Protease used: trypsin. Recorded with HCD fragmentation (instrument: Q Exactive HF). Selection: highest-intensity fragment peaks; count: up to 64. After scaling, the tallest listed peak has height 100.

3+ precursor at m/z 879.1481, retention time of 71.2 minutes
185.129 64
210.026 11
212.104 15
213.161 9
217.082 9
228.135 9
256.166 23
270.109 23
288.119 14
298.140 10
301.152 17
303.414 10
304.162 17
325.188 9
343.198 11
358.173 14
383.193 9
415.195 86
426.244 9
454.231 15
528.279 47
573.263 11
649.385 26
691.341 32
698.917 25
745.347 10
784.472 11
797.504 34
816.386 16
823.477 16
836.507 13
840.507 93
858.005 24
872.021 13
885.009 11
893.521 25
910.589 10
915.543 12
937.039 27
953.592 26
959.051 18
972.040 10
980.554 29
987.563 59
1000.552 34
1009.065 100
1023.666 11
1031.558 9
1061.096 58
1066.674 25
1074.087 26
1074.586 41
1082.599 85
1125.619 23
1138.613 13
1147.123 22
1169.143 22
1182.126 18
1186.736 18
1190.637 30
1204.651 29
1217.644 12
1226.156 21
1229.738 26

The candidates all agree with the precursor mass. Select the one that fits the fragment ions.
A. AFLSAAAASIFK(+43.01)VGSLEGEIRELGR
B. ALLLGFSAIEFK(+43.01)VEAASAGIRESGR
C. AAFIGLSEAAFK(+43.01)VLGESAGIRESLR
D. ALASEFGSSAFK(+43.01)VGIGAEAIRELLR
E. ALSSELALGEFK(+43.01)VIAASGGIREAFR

Option: D; peptide: ALASEFGSSAFK(+43.01)VGIGAEAIRELLR.

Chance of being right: 90%
Marked peaks:
- 1009.065: y19++
- 1082.599: y20++
- 185.129: b2
- 1074.586: y20-NH3++ isotope
- 1000.552: y19-NH3++
- 1190.637: y22++
- 980.554: y18++
- 937.039: y17++
- 1074.087: y20-NH3++
- 649.385: y12++
- 698.917: y13++
- 893.521: y16++
- 858.005: y15++
- 256.166: b3
- 270.109: int ASE-H2O
- 1147.123: y21++
- 1226.156: y23++
- 1182.126: y22-NH3++
- 454.231: b5-H2O
- 288.119: int ASE
- 1138.613: y21-NH3++
- 1217.644: y23-NH3++
- 885.009: y16-NH3++
- 784.472: y14++
- 343.198: b4
- 745.347: b8-H2O
- 972.040: y18-NH3++
- 217.082: int SE
- 325.188: b4-H2O
- 228.135: int GIG